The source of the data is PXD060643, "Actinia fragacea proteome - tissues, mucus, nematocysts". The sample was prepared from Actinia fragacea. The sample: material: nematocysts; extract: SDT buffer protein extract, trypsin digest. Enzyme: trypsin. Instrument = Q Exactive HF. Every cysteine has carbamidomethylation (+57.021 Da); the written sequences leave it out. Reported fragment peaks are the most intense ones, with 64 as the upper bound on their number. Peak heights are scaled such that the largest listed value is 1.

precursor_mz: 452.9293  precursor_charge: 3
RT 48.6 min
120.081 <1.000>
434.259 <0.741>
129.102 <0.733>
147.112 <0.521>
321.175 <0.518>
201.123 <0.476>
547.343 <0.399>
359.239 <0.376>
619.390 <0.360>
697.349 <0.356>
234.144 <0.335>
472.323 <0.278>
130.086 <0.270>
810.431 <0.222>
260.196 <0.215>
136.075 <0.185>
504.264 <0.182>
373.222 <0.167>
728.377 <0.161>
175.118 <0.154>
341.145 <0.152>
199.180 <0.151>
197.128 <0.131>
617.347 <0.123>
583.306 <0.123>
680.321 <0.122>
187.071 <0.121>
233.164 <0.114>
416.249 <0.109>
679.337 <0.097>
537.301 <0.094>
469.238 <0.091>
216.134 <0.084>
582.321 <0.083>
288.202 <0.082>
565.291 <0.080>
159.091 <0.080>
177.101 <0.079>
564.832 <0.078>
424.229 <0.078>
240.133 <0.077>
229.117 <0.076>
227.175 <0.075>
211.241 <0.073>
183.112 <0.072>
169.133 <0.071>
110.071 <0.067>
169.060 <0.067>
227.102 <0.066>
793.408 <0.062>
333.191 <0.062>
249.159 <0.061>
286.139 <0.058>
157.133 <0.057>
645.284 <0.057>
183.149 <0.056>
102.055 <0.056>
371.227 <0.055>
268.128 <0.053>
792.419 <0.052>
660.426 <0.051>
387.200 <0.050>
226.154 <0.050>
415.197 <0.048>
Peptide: DLKPENLLLSSK
Certainty: 99%
PTMs: none | Elemental formula: C60H105N15O20 | Intensity explained: 55% | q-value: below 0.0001 | Protein: calcium/calmodulin-dependent protein kinase (LOC116292797, A0A6P8HM00) | Measured neutral mass: 1355.766 Da
Peak assignments: 102.055 -> imm E; 129.102 -> y1-H2O; 130.086 -> y1-NH3; 147.112 -> y1; 199.180 -> int LL-CO; 201.123 -> a2; 216.134 -> y2-H2O; 226.154 -> int KP; 227.102 -> int PE; 227.175 -> int LL; 229.117 -> b2; 234.144 -> y2; 321.175 -> y3; 341.145 -> int PEN; 416.249 -> y4-H2O; 434.259 -> y4; 469.238 -> int KPEN; 547.343 -> y5; 564.832 -> y10^2; 565.291 -> b5-H2O; 583.306 -> b5; 660.426 -> y6; 679.337 -> b6-H2O; 680.321 -> b6-NH3; 697.349 -> b6; 792.419 -> b7-H2O; 793.408 -> b7-NH3; 810.431 -> b7